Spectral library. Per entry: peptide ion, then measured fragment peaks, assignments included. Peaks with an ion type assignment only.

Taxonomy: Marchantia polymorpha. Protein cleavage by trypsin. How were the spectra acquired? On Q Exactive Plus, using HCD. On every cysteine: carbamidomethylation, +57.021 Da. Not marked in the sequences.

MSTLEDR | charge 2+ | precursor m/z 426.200
104.053   98 = M immonium; 112.087   3 = R-NH3 immonium; 158.093   4 = y1-NH3; 175.119   51 = y1; 187.144   11 = int(TL-CO); 191.085   42 = a2; 197.129   4 = int(TL-H2O); 201.070   6 = b2-H2O; 215.139   9 = int(TL); 219.080   20 = b2
243.134   4 = int(LE); 266.640   4 = y4^2; 273.119   3 = y2-NH3; 290.145   26 = y2; 302.117   13 = b3-H2O; 308.158   4 = y5-H2O^2; 320.127   3 = b3; 351.674   4 = y6-H2O^2; 401.179   3 = y3-H2O; 402.161   3 = y3-NH3
419.190   37 = y3; 532.273   41 = y4; 615.305   4 = y5-H2O; 633.321   75 = y5; 702.344   9 = y6-H2O; 720.352   100 = y6
How sure: high

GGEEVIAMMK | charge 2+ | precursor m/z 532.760
102.055   69 = E immonium; 104.053   18 = M immonium; 115.050   67 = b2; 129.102   46 = y1-H2O; 130.086   19 = y1-NH3; 147.112   47 = y1; 157.133   10 = int(IA-CO); 159.076   13 = int(GE-CO); 185.128   15 = int(IA); 185.164   12 = int(VI-CO)
187.071   26 = int(GE); 213.159   9 = int(VI); 216.097   11 = a3; 241.081   22 = int(EE-H2O); 244.092   47 = b3; 259.091   29 = int(EE); 260.141   7 = y2-H2O; 278.152   55 = y2; 284.196   11 = int(VIA); 316.113   8 = int(GEE)
316.171   16 = int(IAM); 345.140   9 = a4; 355.124   10 = b4-H2O; 373.134   26 = b4; 409.193   49 = y3; 413.238   14 = int(EVIA); 444.209   11 = a5; 472.203   9 = b5; 480.230   88 = y4; 593.313   100 = y5
692.381   72 = y6; 821.423   56 = y7
How sure: high